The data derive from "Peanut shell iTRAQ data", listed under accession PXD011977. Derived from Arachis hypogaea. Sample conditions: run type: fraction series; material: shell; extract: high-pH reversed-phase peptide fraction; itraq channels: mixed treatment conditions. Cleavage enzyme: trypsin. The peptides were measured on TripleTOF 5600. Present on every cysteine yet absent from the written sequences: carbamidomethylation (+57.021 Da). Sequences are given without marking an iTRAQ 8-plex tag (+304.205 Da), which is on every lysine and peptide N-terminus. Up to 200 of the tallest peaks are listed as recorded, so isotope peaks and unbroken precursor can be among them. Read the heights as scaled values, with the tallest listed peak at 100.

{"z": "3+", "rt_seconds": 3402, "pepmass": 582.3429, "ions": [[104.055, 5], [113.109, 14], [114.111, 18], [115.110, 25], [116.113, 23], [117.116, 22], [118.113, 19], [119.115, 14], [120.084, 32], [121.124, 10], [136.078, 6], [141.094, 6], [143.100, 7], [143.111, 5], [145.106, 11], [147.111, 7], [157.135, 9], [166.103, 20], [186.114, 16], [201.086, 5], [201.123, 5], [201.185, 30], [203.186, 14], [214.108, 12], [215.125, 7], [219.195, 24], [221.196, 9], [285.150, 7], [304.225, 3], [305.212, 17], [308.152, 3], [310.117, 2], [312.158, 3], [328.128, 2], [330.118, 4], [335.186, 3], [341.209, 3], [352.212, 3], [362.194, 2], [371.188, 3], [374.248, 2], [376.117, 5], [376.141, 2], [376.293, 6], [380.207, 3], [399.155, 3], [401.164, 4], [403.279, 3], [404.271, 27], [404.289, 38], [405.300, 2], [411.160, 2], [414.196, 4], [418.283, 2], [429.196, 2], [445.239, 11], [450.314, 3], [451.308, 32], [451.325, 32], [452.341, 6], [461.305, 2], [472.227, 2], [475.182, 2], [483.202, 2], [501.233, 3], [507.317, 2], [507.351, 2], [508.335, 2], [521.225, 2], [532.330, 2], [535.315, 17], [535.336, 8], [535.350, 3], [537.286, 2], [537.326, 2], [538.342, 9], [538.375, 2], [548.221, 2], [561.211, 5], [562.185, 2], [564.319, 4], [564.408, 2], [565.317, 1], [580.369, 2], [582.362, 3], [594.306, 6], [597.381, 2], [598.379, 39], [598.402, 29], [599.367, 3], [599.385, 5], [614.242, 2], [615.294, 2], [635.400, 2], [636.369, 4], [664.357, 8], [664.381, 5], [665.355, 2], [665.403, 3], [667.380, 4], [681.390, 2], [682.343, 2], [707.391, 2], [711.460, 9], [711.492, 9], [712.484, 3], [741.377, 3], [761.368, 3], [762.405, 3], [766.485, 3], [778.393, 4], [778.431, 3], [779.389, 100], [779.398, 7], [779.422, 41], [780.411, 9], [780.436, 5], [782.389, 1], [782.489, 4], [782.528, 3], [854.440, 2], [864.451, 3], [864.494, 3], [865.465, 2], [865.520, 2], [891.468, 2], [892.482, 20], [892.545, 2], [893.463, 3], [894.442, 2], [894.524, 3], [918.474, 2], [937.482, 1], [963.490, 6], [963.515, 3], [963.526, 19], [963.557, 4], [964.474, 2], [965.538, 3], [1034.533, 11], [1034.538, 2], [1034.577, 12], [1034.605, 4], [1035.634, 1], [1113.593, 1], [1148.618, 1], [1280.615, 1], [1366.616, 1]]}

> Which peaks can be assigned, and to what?
| m/z | ion |
|---|---|
| 451.325 | y1 +K |
| 598.379 | y2 +F |
| 711.460 | y3 +I |
| 782.489 | y4 +A |
| 404.289 | b1 +V |
| 535.315 | b2 +M |
| 664.357 | b3 +E |
| 779.389 | b4 +D |
| 892.482 | b5 +I |
| 963.515 | b6 +A |
| 1034.533 | b7 +A |
| 580.369 | y2-H2O |
| 532.330 | y7-H2O++ |
| 761.368 | b4-H2O |
| 376.293 | a1 |
| 507.317 | a2 |
| 636.369 | a3 |
| 371.188 | int. DIAA |
| 376.117 | int. MED |
| 429.196 | int. EDIA |
| 104.055 | imm M |
| 305.212 | cleaved tag |
| 113.109 | reporter |
| 114.111 | reporter |
| 115.110 | reporter |
| 116.113 | reporter |
| 117.116 | reporter |
| 118.113 | reporter |
| 119.115 | reporter |
| 599.385 | y2 iso1 |
| 665.355 | b3 iso1 |

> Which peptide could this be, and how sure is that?
VMEDIAAIFK
Probability correct: 99%

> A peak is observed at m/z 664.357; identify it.
m/z 664.357 represents b3, namely the first 3 residues (VME), charge 1+.